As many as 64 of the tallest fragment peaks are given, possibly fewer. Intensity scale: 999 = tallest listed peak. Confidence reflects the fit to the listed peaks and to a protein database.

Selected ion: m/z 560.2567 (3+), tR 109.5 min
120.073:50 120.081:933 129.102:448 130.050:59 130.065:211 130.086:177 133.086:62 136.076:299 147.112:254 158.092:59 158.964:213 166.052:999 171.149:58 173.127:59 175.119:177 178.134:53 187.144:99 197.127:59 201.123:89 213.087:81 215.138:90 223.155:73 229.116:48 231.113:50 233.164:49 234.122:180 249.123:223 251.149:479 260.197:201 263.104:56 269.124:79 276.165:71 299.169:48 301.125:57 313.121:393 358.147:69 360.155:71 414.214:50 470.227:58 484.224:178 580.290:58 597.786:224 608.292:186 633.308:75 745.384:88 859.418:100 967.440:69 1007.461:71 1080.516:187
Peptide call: LHYGHPDFINATFM[+15.9949]
Confidence in the match: very likely
Mods: oxidation on M14
Theoretical neutral mass: 1677.7610 Da
Precursor mass error: -7.6 ppm
Intensity explained: 58%
Assigned peaks:
166.052: y1
313.121: y2
251.149: b2
414.214: b3
608.292: b5
967.440: b8
484.224: b8++
1080.516: b9
597.786: b10++
633.308: b11++
249.123: y2-CH4SO
223.155: a2
213.087: internal-PD
263.104: internal-DF
299.169: internal-INA
360.155: internal-PDF
120.081: immonium F
136.076: immonium Y

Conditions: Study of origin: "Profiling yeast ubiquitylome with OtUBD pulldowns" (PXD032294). Species: Saccharomyces cerevisiae. Conditions of this sample: material: whole cell lysate, affinity pulldown eluate; medium: YPD; time: mid-exponential phase. The digesting enzyme was trypsin. Instrument for these spectra: Q Exactive.